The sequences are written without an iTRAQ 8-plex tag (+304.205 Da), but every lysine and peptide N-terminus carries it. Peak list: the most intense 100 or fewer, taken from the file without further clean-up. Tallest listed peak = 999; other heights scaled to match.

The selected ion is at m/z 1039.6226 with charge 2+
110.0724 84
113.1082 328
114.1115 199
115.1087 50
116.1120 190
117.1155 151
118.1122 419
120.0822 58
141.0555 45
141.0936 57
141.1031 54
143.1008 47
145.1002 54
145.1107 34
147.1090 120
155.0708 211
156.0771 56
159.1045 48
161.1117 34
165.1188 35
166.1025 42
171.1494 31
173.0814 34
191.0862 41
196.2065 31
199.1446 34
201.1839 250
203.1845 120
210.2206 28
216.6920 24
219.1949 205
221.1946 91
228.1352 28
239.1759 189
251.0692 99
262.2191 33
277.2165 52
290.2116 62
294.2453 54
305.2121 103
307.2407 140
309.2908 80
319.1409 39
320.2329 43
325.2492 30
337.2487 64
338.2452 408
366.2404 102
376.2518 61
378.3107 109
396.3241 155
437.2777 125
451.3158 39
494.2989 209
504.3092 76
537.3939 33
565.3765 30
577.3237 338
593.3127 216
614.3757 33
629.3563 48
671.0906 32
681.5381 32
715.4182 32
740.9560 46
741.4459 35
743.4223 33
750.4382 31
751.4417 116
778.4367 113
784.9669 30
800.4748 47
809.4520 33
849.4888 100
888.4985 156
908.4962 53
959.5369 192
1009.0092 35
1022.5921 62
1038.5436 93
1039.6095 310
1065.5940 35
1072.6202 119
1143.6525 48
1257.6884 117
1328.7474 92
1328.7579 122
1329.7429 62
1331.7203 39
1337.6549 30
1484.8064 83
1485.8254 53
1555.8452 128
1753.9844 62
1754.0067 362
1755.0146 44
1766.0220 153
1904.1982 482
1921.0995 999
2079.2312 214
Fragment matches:
113.1082 reporter
114.1115 reporter
115.1087 reporter
116.1120 reporter
117.1155 reporter
118.1122 reporter
305.2121 intact tag
376.2518 b1
451.3158 y1
504.3092 b2
888.4985 b6
959.5369 b7
1072.6202 b8
Candidate sequences:
#1 AQAEALALQASLRK (0.90)
Calculated monoisotopic mass: 2077.2469 Da
Precursor error: -7.8 ppm
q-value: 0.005
Protein: Transforming acidic coiled-coil-containing protein 3 (TACC3, Q9Y6A5)
Location: 789-802
Observed mass: 2077.231 Da

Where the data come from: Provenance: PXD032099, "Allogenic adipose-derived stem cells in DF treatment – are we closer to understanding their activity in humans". The material is from Homo sapiens. Experimental condition: material: wound scraping; clinical group: neuropathic diabetic foot ulcer. The protein sample was treated with trypsin for digestion. Instrument | Q Exactive. Peaks come from MaxQuant's processed lists, in which most multiply charged fragments are given as 1+.